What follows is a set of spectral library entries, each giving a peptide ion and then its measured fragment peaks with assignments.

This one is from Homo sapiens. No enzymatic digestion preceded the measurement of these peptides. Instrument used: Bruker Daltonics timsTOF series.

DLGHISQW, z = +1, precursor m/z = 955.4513
#1 251.146; 54 [int(HI)]
#2 308.163; 51 [int(LGH)]
#3 336.154; 116
#4 339.141; 33
#5 353.185; 32
#6 378.183; 32
#7 395.198; 375 [a(4)]
#8 406.163; 34
#9 409.290; 43
#10 413.210; 44
#11 423.194; 999 [b(4)]
#12 461.213; 71
#13 466.239; 52 [int(HISQ)]
#14 484.188; 40
#15 488.205; 38
#16 491.257; 66
#17 506.249; 60
#18 508.280; 348 [a(5)]
#19 523.259; 49
#20 536.276; 819 [b(5)]
#21 544.208; 38
#22 556.294; 52
#23 569.161; 35
#24 575.251; 39
#25 582.253; 67
#26 587.281; 70
#27 592.264; 44
#28 596.334; 78
#29 605.298; 242 [b(6)-H2O]
#30 617.267; 40
#31 621.253; 33
#32 622.321; 56
#33 623.308; 495 [b(6)]
#34 625.217; 53
#35 625.311; 76
#36 628.254; 36
#37 640.333; 103
#38 643.294; 41
#39 670.324; 270 [y(5)]
#40 680.391; 34
#41 693.300; 53
#42 705.346; 37
#43 710.363; 46
#44 713.376; 33
#45 717.340; 33
#46 722.370; 38
#47 724.356; 57
#48 727.336; 178
#49 733.354; 358 [b(7)-H2O]
#50 751.370; 503 [b(7)]
#51 756.335; 42
#52 769.379; 32
#53 774.354; 82
#54 822.404; 35
#55 824.397; 44
#56 841.445; 56
#57 850.423; 51
#58 875.447; 35
#59 894.416; 60
#60 910.424; 153
#61 927.519; 34
#62 937.450; 94 [parent-H2O]
#63 938.435; 328 [parent-NH3]
#64 957.477; 170
P(correct): 0.99

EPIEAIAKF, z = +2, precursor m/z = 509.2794
#1 294.177; 266 [y(2)]
#2 314.166; 205 [int(IEA)]
#3 365.211; 284 [y(3)]
#4 385.200; 142 [int(EAIA)]
#5 399.242; 148
#6 411.220; 115 [int(PIEA)]
#7 423.221; 160
#8 430.246; 79
#9 449.162; 119
#10 451.213; 531 [b(4)-H2O]
#11 458.286; 88
#12 466.182; 107
#13 477.235; 131
#14 478.297; 294 [y(4)]
#15 498.286; 127
#16 504.244; 102
#17 522.252; 512 [b(5)-H2O]
#18 524.300; 121 [int(PIEAI)]
#19 537.252; 110
#20 540.259; 91 [b(5)]
#21 549.331; 616 [y(5)]
#22 556.286; 78
#23 559.349; 86
#24 566.287; 222
#25 601.330; 124
#26 617.329; 116
#27 628.363; 134
#28 635.333; 196 [b(6)-H2O]
#29 642.364; 87
#30 644.327; 83
#31 653.345; 132 [b(6)]
#32 660.367; 428 [y(6)-H2O]
#33 666.419; 83
#34 672.430; 191
#35 678.375; 999 [y(6)]
#36 695.428; 139
#37 699.345; 75
#38 706.369; 119 [b(7)-H2O]
#39 713.397; 118
#40 729.389; 94
#41 740.391; 107
#42 741.446; 127
#43 743.459; 103
#44 755.434; 69
#45 756.428; 136
#46 774.364; 74
#47 775.346; 141
#48 777.403; 135
#49 780.398; 96
#50 791.457; 532 [y(7)]
#51 794.404; 90
#52 796.395; 109
#53 800.423; 83
#54 812.430; 110
#55 830.501; 372
#56 852.468; 70 [b(8)]
#57 879.451; 95
#58 888.494; 364 [y(8)]
#59 1000.612; 398
#60 1002.486; 148
#61 1019.608; 247
#62 1177.618; 94
#63 1213.668; 121
#64 1329.615; 162
P(correct): 0.99